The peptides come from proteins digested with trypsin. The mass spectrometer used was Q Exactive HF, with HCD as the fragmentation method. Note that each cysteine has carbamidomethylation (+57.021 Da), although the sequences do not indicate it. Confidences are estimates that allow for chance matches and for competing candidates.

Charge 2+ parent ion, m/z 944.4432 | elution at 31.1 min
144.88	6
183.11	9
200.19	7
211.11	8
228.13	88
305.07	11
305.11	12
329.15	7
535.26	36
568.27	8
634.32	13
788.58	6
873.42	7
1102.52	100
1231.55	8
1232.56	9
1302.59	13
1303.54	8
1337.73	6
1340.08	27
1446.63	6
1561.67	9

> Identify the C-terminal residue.
K, that is, lysine.

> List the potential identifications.
LNVDGSAEPNEQVCLDK
Certainty: very strong, 99%

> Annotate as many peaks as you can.
211.11 b2-17; 228.13 b2; 535.26 y4; 568.27 b6-18; 634.32 y5; 873.42 y7-18; 1102.52 y9; 1231.55 y10; 1232.56 y10 13C; 1302.59 y11; 1446.63 y13; 1561.67 y14

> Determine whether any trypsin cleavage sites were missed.
No, none.

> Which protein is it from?
HPt domain-containing protein (SMACR_06235, A0A8S8ZMH7), residues 111 to 127.

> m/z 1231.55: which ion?
The signal at m/z 1231.55 is annotated y10: the last 10 residues (EPNEQVCLDK), charge 1+.

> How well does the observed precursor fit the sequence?
Calc. m/z 944.4413, error +2.0 ppm.